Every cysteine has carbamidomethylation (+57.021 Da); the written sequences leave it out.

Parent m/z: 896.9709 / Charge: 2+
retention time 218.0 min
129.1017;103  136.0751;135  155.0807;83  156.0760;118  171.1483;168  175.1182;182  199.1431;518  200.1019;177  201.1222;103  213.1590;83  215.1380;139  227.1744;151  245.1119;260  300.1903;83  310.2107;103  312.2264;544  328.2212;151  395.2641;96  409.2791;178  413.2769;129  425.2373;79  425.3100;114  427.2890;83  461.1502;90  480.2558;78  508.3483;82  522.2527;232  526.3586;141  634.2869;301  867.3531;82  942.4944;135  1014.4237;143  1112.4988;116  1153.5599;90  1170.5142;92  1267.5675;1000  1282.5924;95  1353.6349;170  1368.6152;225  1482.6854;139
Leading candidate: VVLLTPGVFNSAYFEH - 90%
Modified residues: none
Theoretical neutral mass: 1791.9196 Da
Precursor error: +4.3 ppm
Share of listed intensity explained: 64%
Bonds covered: 8 of 15
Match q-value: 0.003
Neutral mass: 1791.927 Da
Order taken from the database: G7-V8, N10-E15
Fragment assignments: 1267.5675 [y11], 312.2264 [b3], 199.1431 [b2], 634.2869 [y11(2+)], 1368.6152 [y12], 171.1483 [a2], 227.1744 [int. LL], 328.2212 [int. LLT], 1014.4237 [y8], 526.3586 [b5], 215.1380 [int. LT], 136.0751 [imm. Y], 156.0760 [y1], 425.3100 [b4], 310.2107 [int. LLT-H2O], 1170.5142 [y10], 213.1590 [int. VL], 155.0807 [int. PG], 427.2890 [int. VLLT], 867.3531 [y7], 508.3483 [b5-H2O]

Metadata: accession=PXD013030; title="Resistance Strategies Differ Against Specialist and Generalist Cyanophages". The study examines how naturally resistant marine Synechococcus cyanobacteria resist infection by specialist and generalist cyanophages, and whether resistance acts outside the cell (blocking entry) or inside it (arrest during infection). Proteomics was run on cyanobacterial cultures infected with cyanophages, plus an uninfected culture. The sample: organism: Synechococcus; treatment: cyanophage infection. Digestion enzyme: trypsin. The spectra come from Q Exactive, and fragmentation was by HCD.